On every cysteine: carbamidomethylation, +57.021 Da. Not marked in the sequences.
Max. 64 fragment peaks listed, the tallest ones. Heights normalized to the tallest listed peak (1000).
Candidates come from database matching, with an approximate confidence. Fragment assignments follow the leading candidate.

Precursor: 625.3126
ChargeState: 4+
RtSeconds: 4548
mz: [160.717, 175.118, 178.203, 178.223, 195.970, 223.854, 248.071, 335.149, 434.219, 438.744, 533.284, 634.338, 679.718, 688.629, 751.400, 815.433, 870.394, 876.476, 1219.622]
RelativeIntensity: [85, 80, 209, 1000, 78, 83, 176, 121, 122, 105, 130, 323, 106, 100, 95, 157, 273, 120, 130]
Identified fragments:
y1 +R: 175.118
y2 +C: 335.149
y3 +V: 434.219
y4 +V: 533.284
y5 +T: 634.338
y6 +K[+114.0429]: 876.476
y6^2: 438.744
y9 +EDV: 1219.622
b2 +SC: 248.071
b8: 870.394
Proposed peptide: SCFGHPLAPQALEDVK[+114.0429]TVVCR (0.90)
Modified residues: a diglycine remnant of ubiquitin on K16
Chemical formula: C107H172N32O33S2
Intensity explained: 45%
Bond coverage: 9 of 20
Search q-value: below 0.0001
Species: Homo sapiens

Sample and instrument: Sample: Homo sapiens. Sample details: strain: HEK293T; material: cells; extract: K-ε-GG ubiquitin remnant peptide enrichment. Protease: trypsin. These are HCD spectra acquired on Orbitrap Fusion Lumos.